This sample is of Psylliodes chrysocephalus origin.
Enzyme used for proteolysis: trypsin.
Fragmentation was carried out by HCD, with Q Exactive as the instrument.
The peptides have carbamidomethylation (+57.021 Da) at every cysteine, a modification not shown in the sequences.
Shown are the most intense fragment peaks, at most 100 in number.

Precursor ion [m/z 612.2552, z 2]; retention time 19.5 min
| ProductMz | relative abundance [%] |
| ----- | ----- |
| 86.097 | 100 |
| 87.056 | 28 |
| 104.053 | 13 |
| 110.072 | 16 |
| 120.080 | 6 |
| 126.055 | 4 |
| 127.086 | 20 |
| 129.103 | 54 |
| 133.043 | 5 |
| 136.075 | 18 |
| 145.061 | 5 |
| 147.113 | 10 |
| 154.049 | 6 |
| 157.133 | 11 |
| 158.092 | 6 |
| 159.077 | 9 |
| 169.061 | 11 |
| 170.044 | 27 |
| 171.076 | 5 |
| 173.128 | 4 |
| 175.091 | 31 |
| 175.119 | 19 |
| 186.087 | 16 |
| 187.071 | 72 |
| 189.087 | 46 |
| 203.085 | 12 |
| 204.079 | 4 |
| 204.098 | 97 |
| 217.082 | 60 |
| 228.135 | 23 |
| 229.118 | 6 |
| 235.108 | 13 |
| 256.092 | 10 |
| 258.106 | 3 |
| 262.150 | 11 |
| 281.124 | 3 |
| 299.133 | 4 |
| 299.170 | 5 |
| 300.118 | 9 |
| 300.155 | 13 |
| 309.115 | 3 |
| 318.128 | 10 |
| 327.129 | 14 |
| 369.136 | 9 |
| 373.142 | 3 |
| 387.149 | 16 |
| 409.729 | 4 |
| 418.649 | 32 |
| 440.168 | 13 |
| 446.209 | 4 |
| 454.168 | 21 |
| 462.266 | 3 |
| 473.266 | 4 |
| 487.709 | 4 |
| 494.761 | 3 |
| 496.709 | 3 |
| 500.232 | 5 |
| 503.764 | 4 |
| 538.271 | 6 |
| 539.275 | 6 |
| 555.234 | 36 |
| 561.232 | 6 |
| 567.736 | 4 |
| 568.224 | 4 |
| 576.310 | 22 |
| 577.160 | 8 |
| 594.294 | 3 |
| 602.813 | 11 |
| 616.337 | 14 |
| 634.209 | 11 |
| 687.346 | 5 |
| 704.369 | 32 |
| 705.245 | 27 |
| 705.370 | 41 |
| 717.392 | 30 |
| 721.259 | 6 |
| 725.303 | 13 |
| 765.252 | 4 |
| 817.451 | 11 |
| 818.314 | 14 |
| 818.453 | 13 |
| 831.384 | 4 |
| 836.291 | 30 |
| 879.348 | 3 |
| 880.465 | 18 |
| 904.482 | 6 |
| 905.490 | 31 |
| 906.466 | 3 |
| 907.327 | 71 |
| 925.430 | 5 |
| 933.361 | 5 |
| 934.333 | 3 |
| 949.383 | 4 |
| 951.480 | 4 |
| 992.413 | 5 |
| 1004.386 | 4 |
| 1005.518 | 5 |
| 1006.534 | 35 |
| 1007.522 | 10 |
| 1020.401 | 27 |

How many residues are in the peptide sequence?
A total of 11 residues.

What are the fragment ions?
y2 +NA = 204.098, b2 +AM = 203.085, b4 +KD = 446.209, b5 +D = 561.232, b5²⁺ = 281.124, b6 +C = 721.259, b7 +D = 836.291, b7²⁺ = 418.649, b8 +A = 907.327, b8²⁺ = 454.168, b9 +L = 1020.401, b10²⁺ +N = 567.736, y2-H2O = 186.087, y2-NH3 = 187.071, y3-H2O = 299.170, y3-NH3 = 300.155, y9-NH3 = 1004.386, y10-NH3²⁺ = 568.224, a2 = 175.091, a9 = 992.413, L/I immonium = 86.097, N immonium = 87.056, M immonium = 104.053, C(cam) immonium = 133.043

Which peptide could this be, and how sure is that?
AMKDDCDALNA (99%)

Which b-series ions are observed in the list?
b2, b4, b5, b6, b7, b8, b9 and b10.